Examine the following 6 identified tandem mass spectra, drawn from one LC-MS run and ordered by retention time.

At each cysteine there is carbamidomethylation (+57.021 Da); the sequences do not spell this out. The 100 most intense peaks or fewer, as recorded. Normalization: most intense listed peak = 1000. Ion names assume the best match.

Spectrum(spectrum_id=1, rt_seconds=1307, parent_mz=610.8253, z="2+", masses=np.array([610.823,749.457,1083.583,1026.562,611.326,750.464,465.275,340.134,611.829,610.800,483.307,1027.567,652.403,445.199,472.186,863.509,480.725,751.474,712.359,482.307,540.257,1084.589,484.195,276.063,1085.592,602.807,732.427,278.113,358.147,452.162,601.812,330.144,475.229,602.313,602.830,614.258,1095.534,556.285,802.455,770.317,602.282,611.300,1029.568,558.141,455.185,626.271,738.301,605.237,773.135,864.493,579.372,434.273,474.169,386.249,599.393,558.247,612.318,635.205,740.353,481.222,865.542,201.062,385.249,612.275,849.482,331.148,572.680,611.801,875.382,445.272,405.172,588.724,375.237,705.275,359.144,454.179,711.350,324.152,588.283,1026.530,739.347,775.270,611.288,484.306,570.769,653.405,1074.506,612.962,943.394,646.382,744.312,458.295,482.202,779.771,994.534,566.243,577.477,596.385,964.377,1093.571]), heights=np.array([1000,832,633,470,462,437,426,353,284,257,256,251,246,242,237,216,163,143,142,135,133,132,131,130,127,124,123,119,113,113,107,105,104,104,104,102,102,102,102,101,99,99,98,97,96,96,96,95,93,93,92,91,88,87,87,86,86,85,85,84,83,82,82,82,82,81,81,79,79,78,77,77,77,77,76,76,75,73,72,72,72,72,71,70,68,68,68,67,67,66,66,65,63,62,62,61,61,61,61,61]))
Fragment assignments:
385.249 → y3+
482.307 → y4+
652.403 → y6+
749.457 → y7+
375.237 → y7++
863.509 → y8+
1026.562 → y9+
1083.583 → y10+
358.147 → b3+
472.186 → b4+
626.271 → b6+
739.347 → b7+
465.275 → y4-NH3+
732.427 → y7-NH3+
340.134 → b3-H2O+
454.179 → b4-H2O+
711.350 → a7+
601.812 → p-H2O++
610.823 → p++
602.313 → p-H2O++ isotope
611.326 → p++ isotope
611.829 → p++ 2nd isotope
653.405 → y6+ isotope
750.464 → y7+ isotope
751.474 → y7+ 2nd isotope
1027.567 → y9+ isotope
1084.589 → y10+ isotope
1085.592 → y10+ 2nd isotope
Best match: HGYNPGLPPLR
Match probability: 99%

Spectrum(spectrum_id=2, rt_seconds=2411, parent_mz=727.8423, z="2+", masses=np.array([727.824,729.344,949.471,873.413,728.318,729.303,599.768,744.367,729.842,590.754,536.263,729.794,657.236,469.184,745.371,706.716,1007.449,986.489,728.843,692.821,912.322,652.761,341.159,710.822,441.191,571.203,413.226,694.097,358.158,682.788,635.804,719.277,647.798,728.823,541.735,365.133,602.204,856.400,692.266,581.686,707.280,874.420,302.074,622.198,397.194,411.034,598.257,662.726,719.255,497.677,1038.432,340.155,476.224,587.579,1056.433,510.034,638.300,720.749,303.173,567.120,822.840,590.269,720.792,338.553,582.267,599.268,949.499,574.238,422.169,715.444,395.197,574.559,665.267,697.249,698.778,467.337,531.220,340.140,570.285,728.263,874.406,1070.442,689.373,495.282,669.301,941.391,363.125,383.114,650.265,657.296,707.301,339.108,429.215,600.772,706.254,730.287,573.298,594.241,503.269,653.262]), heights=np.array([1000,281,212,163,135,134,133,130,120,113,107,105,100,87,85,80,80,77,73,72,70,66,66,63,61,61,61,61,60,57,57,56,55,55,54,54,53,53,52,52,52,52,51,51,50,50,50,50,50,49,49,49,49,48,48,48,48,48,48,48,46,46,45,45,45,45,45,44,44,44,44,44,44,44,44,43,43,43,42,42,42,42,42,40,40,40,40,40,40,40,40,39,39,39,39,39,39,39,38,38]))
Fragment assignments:
744.367 → y6+
873.413 → y7+
986.489 → y8+
340.140 → b3+
469.184 → b4+
582.267 → b5+
590.754 → b10++
395.197 → y3-NH3+
441.191 → a4+
745.371 → y6+ isotope
874.420 → y7+ isotope
Best match: [-17.0265]-QIDELEGQFHQK
Match probability: 90%

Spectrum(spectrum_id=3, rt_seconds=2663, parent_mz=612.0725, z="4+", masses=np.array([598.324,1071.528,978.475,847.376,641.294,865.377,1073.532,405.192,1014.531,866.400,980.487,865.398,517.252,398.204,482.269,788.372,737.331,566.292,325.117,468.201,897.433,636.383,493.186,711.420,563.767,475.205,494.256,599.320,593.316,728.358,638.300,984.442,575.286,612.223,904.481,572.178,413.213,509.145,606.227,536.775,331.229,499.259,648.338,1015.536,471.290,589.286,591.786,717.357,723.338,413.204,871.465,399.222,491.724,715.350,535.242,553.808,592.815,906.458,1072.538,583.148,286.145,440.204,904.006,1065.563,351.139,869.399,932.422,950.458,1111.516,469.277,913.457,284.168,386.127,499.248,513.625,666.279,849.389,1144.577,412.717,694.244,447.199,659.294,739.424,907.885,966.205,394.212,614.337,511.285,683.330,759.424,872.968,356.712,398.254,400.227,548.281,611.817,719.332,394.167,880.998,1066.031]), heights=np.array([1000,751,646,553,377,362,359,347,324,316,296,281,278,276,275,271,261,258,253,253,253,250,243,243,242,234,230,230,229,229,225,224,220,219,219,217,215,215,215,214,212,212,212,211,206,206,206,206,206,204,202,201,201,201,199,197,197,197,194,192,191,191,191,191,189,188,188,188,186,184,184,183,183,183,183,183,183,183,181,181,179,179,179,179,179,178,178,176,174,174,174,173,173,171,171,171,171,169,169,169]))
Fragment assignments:
284.168 → y2+
511.285 → y4+
598.324 → y5+
711.420 → y6+
913.457 → y8+
1014.531 → y9+
1071.528 → y10+
592.815 → y11++
513.625 → y14+++
904.481 → y17++
638.300 → b6+
494.256 → y4-NH3+
499.248 → y9-NH3++
717.357 → b7-H2O+
788.372 → b8-H2O+
566.292 → b11-NH3++
593.316 → y11++ isotope
1015.536 → y9+ isotope
1072.538 → y10+ isotope
Best match: GLAMQHPATQILIGTDSISNLHK
Match probability: 90%

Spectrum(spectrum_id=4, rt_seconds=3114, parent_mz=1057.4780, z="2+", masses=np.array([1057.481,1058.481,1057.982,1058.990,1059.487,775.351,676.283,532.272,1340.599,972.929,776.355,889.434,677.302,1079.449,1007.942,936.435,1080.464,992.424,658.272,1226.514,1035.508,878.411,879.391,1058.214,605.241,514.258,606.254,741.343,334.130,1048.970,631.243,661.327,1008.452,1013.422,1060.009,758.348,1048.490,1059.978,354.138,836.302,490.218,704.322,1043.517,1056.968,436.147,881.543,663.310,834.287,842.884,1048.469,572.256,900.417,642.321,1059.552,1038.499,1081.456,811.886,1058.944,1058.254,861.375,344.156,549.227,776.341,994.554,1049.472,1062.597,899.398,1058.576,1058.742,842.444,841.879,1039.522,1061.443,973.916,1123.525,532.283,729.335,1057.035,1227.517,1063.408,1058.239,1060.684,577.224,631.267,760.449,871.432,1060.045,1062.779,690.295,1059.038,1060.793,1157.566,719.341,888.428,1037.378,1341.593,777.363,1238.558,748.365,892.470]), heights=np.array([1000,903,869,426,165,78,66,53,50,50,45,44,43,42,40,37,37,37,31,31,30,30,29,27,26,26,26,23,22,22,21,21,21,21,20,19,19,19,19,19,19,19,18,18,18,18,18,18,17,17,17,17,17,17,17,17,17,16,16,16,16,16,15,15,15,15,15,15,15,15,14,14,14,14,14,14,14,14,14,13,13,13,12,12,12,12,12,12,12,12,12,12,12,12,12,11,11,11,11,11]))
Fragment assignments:
532.283 → y4+
661.327 → y5+
748.365 → y6+
992.424 → y8+
1079.449 → y9+
1226.514 → y10+
1007.942 → y18++
490.218 → b5+
605.241 → b6+
676.283 → b7+
775.351 → b8+
888.428 → b9+
1035.508 → b10+
1061.443 → y9-H2O+
658.272 → b7-H2O+
1048.490 → p-H2O++
1057.481 → p++
354.138 → internal-SEH
776.355 → b8+ isotope
777.363 → b8+ 2nd isotope
1008.452 → y18++ isotope
1057.982 → p++ isotope
1227.517 → y10+ isotope
Best match: VAFDGDAVLFSDESEHFTK
Match probability: 99%

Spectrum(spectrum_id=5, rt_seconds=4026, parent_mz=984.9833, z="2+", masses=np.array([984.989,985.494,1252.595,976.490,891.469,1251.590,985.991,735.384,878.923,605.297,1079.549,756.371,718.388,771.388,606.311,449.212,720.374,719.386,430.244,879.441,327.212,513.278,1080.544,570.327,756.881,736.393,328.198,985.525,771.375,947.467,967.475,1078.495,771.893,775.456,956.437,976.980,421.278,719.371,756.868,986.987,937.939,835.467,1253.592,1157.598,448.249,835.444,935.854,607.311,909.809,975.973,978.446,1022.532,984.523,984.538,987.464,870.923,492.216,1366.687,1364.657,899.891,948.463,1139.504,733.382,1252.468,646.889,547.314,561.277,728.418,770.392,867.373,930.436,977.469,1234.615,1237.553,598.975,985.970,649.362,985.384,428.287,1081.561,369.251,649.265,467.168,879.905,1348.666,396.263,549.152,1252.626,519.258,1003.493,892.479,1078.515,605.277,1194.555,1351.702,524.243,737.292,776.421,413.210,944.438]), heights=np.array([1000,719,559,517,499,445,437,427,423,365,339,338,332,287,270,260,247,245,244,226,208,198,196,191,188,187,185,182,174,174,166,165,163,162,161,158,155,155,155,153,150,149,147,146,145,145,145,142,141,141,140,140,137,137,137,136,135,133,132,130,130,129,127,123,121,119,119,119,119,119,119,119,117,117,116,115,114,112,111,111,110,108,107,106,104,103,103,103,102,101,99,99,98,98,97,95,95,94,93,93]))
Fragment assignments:
448.249 → y4+
547.314 → y5+
735.384 → y7+
891.469 → y9+
1022.532 → y10+
1079.549 → y11+
1194.555 → y12+
1251.590 → y13+
1364.657 → y14+
756.371 → y15++
605.297 → b5+
718.388 → b6+
947.467 → b9+
1078.515 → b10+
1234.615 → b12+
430.244 → y4-H2O+
930.436 → b9-NH3+
975.973 → p-H2O++
976.490 → p-NH3++
984.989 → p++
719.386 → b6+ isotope
736.393 → y7+ isotope
756.868 → y15++ isotope
892.479 → y9+ isotope
948.463 → b9+ isotope
985.494 → p++ isotope
985.991 → p++ 2nd isotope
1080.544 → y11+ isotope
1252.595 → y13+ isotope
1253.592 → y13+ 2nd isotope
Best match: NVIMFLGDGMGVSTVTATR
Match probability: 99%

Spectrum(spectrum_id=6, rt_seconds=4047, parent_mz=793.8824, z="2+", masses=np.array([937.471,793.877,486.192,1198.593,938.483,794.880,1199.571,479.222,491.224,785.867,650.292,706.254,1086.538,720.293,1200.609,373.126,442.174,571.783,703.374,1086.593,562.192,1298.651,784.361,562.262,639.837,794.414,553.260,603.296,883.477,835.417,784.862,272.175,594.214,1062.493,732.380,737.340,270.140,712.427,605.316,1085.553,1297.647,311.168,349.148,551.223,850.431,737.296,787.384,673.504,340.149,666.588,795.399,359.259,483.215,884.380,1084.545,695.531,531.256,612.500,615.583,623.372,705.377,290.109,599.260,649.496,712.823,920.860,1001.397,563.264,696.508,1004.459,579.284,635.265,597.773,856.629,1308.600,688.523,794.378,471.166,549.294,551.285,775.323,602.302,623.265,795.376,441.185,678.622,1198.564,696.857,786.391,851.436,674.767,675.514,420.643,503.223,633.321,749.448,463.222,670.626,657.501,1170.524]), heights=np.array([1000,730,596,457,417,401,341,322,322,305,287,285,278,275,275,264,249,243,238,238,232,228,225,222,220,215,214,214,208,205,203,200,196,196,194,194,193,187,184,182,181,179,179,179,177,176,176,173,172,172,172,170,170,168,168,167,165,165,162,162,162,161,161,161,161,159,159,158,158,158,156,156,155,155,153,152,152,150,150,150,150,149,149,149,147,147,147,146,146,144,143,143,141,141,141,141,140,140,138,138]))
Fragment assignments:
703.374 → y6+
850.431 → y7+
937.471 → y8+
1084.545 → y9+
1198.593 → y10+
1297.647 → y11+
290.109 → b3+
503.223 → b5+
650.292 → b6+
884.380 → b8+
486.192 → b5-NH3+
720.293 → b7-NH3+
793.877 → p++
794.378 → p++ isotope
851.436 → y7+ isotope
1085.553 → y9+ isotope
1298.651 → y11+ isotope
Best match: TGMVNFSFLNTMKP
Match probability: 90%

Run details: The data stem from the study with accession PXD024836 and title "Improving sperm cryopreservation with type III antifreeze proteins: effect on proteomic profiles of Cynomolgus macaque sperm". The sample: organism: Macaca fascicularis; material: sperm. Protein digestion was performed with trypsin. Mass spectrometer: timsTOF Pro.